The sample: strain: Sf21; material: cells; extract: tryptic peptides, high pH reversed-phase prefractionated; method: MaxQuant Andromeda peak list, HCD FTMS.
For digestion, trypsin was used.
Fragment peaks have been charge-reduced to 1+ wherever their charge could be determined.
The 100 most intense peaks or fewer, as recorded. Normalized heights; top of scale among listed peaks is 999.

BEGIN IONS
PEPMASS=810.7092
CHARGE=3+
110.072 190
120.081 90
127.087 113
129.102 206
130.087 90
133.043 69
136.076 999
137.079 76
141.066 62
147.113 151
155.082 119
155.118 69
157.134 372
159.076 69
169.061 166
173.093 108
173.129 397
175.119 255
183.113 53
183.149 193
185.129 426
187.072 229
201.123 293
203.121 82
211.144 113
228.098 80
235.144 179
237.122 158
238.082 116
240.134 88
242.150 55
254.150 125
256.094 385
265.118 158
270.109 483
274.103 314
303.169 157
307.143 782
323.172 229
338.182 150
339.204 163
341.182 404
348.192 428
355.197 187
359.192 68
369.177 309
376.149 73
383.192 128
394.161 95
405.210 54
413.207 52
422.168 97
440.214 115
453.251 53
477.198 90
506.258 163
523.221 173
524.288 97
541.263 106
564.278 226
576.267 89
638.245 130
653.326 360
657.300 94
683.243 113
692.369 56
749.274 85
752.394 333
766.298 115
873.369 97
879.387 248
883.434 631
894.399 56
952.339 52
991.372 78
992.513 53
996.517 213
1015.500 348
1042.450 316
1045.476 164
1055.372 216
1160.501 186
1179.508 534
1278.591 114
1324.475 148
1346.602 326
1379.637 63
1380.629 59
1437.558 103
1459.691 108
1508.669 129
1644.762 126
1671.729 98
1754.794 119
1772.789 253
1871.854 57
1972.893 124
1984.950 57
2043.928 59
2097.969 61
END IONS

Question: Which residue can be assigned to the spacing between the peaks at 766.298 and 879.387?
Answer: Spacing 113.089 -> leucine or isoleucine (L/I), residue mass 113.084.

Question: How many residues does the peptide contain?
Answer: Its length is 21 residues.

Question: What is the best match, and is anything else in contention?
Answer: EGSLATVTYETVHYLQDTDC[Carbamidomethyl]K
Chance of being right: 99%
Alternative assignments: none found

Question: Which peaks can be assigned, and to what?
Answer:
136.076: imm Y
307.143: y2
1179.508: y9
256.094: b3-H2O
1042.450: y8
274.103: b3
369.177: b4-H2O
1772.789: y14
879.387: y7
187.072: b2
129.102: y1-H2O
110.072: imm H
523.221: y4
169.061: b2-H2O
147.113: y1
338.182: internal-TVH
638.245: y5
1508.669: y12
1972.893: y16
766.298: y6
440.214: b5-H2O
541.263: b6-H2O
1671.729: y13
422.168: y3
394.161: internal-TYE
130.087: y1-NH3
749.274: y6-NH3
137.079: imm Y 13C
376.149: internal-TYE-H2O
159.076: a2
133.043: imm C(cam)
1379.637: y11
1380.629: y11 13C
2043.928: y17
1871.854: y15
405.210: internal-YLQ

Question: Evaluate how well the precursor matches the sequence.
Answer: Error 0.0 ppm vs. calculated m/z 810.7092.

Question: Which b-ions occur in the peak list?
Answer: b2 and b3.

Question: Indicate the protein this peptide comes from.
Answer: DNA-directed RNA polymerase III subunit RPC9 (LOC118266711, A0A9R0EIG3, Spodoptera frugiperda), residues 34 to 54; the same sequence is also encoded elsewhere (other genes: 1).